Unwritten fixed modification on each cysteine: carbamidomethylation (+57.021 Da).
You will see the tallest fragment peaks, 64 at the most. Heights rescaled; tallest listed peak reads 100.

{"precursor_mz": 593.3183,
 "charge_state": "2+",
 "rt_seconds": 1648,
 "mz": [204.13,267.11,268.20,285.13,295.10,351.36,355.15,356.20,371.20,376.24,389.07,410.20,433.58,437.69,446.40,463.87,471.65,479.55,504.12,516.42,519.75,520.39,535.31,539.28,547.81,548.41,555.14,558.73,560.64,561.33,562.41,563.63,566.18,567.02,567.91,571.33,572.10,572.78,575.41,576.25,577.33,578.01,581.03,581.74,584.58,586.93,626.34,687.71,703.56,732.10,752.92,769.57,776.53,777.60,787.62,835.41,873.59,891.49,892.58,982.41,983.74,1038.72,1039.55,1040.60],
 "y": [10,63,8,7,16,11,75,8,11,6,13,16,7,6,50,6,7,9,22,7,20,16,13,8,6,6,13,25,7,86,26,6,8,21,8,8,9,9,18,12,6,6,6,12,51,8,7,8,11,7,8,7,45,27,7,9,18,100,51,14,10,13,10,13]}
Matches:
  FFDSKPLFGK (almost certain)
PTMs: none
Molecular formula: C59H84N12O14
Share of listed intensity explained: 51%
Bond coverage: 6 of 9
Peaks accounted for:
204.13: y2
267.11: a2
295.10: b2
410.20: b3
446.40: y8++
519.75: y9++
561.33: y5
562.41: y5 isotope
584.58: prec-H2O++
776.53: y7
777.60: y7 isotope
835.41: b7
891.49: y8
892.58: y8 isotope
982.41: b8

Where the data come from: The sample comes from Eubacterium limosum. Experimental condition: strain: ATCC 8486; material: cells; medium: defined medium with 50 mM proline betaine; treatment: growth substrate proline betaine. Enzymatic digestion was performed using trypsin. Acquisition instrument: Orbitrap Fusion. Fragment masses are of low resolution, good to about 0.5 m/z.